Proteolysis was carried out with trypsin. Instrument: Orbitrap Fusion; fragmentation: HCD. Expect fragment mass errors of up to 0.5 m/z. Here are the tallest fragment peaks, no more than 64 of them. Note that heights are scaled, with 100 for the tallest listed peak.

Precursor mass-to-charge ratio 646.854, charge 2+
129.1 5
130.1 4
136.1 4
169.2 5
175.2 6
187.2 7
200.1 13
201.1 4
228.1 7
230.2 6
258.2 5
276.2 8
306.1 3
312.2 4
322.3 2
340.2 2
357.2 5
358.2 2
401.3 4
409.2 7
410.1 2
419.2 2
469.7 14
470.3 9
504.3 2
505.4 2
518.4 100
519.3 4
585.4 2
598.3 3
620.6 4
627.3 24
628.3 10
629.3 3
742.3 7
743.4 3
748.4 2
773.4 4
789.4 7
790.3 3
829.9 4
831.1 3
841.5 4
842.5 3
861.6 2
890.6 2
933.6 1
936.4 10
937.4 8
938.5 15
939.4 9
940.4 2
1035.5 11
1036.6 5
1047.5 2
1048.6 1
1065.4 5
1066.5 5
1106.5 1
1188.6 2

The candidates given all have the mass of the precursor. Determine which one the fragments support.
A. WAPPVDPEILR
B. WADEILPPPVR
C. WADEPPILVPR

A - WAPPVDPEILR. Count the b and y ions that match: 11 for A, 6 for B and 5 for C.

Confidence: 99%
Assignments: y(1) 175.2; a(2) 230.2; b(2) 258.2; y(3) 401.3; y(8)^2+ 469.7; y(9)^2+ 518.4; y(5) 627.3; y(5) 13C 628.3; y(6) 742.3; y(6) 13C 743.4; y(7) 841.5; y(8) 938.5; y(8) 13C 939.4; y(9) 1035.5; y(9) 13C 1036.6